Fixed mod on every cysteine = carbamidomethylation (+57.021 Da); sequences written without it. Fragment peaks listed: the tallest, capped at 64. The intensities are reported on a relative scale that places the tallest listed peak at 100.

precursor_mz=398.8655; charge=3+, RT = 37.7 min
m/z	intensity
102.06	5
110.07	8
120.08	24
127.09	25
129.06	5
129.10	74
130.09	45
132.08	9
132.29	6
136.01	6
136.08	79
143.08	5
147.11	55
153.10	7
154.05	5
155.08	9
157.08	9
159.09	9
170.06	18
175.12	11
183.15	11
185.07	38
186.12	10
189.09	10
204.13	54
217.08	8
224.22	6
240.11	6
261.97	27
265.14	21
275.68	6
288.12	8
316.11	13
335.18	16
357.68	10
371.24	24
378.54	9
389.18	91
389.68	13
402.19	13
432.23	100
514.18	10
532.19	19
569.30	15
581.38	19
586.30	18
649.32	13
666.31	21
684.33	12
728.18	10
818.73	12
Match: TKDTYGPPMGK (near certain, 99%)
Precursor mass error: -0.3 ppm | Cleavages seen: 6 of 10 | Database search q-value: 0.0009 | Protein's organism: Drosophila melanogaster | Order not fixed by the main ion series: T1-Y5
Identified fragments: y1+ = 147.11 | y2+ = 204.13 | y3+ = 335.18 | y4+ = 432.23 | y5++ = 265.14 | y6+ = 586.30 | b6+ = 666.31 | y1-H2O+ = 129.10 | y1-NH3+ = 130.09 | y2-H2O+ = 186.12 | imm. Y = 136.08

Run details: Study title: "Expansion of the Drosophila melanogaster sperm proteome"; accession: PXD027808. The sample originates from Drosophila melanogaster. Cleavage enzyme: trypsin. MS/MS acquired on Q Exactive.